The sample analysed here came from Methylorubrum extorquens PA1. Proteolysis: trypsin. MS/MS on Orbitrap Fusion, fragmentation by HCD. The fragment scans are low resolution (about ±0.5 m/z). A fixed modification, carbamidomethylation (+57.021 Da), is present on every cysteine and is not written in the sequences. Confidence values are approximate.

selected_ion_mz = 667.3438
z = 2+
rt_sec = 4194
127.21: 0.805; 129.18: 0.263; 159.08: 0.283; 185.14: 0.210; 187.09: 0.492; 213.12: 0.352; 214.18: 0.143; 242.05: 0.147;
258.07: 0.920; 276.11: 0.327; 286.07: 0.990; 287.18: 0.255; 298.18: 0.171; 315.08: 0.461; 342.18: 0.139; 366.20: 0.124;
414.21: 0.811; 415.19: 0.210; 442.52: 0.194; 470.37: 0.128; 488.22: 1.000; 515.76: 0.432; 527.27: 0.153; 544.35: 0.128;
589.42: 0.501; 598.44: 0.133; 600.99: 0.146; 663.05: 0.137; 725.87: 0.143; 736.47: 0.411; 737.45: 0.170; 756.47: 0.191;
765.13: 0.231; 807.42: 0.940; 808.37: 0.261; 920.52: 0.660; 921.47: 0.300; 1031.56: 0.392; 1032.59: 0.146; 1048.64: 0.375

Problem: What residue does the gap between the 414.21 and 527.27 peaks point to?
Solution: The interval measures 113.06 and matches leucine or isoleucine (L/I), residue mass 113.08.

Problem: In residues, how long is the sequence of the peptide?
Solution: 11 amino acid residues.

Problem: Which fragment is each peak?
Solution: 276.11 y2 | 488.22 y4 | 589.42 y5 | 736.47 y6 | 807.42 y7 | 920.52 y8 | 1048.64 y9 | 286.07 b2 | 414.21 b3 | 527.27 b4 | 598.44 b5 | 129.18 y1-H2O | 470.37 y4-H2O | 258.07 a2 | 159.08 immonium W | 415.19 b3 iso1 | 737.45 y6 iso1 | 808.37 y7 iso1 | 921.47 y8 iso1

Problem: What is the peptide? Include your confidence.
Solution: VWQLAFTPDEK
Assignment confidence: firm

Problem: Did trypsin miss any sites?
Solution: The peptide contains none.

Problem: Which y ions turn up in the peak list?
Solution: y2, y4, y5, y6, y7, y8 and y9.

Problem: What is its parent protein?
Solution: 40-residue YVTN family beta-propeller repeat protein (Q8GEK5), residues 278 to 288; number of other genes with the same peptide: 2.